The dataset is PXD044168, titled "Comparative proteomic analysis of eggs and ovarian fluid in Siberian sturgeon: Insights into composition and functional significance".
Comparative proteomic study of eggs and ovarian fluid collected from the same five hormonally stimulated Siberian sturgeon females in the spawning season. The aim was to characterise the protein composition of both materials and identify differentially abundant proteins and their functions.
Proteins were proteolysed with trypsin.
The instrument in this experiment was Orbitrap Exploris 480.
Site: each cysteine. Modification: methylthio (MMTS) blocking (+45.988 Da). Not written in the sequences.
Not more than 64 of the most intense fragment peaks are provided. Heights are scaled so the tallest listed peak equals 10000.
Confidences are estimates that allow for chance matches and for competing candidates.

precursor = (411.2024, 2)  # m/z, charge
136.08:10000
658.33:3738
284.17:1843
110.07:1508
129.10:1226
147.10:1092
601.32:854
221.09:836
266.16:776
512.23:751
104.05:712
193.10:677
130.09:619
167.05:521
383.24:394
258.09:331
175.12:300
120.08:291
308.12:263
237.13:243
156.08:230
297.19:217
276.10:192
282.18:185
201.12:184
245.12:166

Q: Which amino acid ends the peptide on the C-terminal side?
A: It is lysine (K).

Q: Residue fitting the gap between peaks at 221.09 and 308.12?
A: The spacing comes out at 87.03. That corresponds to serine (S), residue mass 87.03.

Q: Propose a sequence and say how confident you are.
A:
1. YGSMVHK - 98%

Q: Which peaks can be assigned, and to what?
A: y(2) at 284.17 | y(3) at 383.24 | y(5) at 601.32 | y(6) at 658.33 | b(2) at 221.09 | b(3) at 308.12 | y(1)-H2O at 129.10 | y(2)-H2O at 266.16 | a(2) at 193.10 | int VH at 237.13 | int GSM-H2O at 258.09 | int GSM at 276.10 | M immonium at 104.05 | H immonium at 110.07 | Y immonium at 136.08

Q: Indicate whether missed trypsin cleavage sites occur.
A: No site was missed.

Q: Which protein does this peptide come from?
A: Guanylate cyclase (EOD39_8564, A0A662YZ26, Acipenser ruthenus), residues 1720 to 1726 (other genes whose proteins hold it: 1).

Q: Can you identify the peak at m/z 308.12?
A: m/z 308.12 represents b(3), namely the first 3 residues (YGS), charge 1+.